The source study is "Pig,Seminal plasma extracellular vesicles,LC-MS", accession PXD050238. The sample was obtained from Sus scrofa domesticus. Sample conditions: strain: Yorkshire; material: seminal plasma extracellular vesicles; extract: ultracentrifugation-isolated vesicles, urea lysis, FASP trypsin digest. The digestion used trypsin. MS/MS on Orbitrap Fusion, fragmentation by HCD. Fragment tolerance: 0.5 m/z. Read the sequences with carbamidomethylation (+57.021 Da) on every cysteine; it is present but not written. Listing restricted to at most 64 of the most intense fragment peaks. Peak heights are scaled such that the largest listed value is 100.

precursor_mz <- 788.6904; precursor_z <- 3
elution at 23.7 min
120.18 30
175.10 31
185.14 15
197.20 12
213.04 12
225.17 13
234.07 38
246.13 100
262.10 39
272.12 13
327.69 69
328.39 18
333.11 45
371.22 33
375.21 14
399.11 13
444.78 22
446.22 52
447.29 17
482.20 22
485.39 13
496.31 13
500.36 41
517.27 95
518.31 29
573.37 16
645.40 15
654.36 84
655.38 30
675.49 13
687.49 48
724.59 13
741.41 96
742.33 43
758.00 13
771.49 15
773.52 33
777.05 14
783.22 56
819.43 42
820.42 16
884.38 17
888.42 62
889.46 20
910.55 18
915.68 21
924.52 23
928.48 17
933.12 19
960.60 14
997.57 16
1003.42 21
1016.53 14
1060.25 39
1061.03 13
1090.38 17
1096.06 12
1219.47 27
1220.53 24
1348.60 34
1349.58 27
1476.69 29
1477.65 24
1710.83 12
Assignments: 175.10 y1, 246.13 y2, 375.21 y3, 446.22 y4, 517.27 y5, 654.36 y6, 327.69 y6 2+, 741.41 y7, 888.42 y8, 444.78 y8 2+, 1016.53 y9, 573.37 y10 2+, 773.52 y14 2+, 933.12 y16 2+, 213.04 b2, 399.11 b4, 500.36 b5, 819.43 b7, 1003.42 b9, 1090.38 b10, 1219.47 b11, 1348.60 b12, 1476.69 b13, 1710.83 b15, 1060.25 b19 2+, 482.20 b5-H2O, 185.14 a2, 371.22 y7 2+ or a4, 120.18 imm F, 447.29 y4 iso1, 518.31 y5 iso1, 655.38 y6 iso1, 742.33 y7 iso1, 820.42 b7 iso1, 889.46 y8 iso1, 1220.53 b11 iso1, 1349.58 b12 iso1, 1477.65 b13 iso1
Proposed sequence: (-17.03)-QTEGTYRPSSEEQFSHAAEAR
Certainty: very high, 99%
Mods: cyclisation to pyroglutamate on the N-terminus
Elemental formula: C99H146N30O38
Theoretical neutral mass: 2363.0414 Da
Precursor mass error: +3.4 ppm
Intensity explained: 71%
Protein: Crumbs cell polarity complex component 3 (CRB3, A0A8W4FB33)
Observed mass: 2363.049 Da
Residues the ladder does not order: Q1-T2, E3-G4, Y6-R7, P8-S9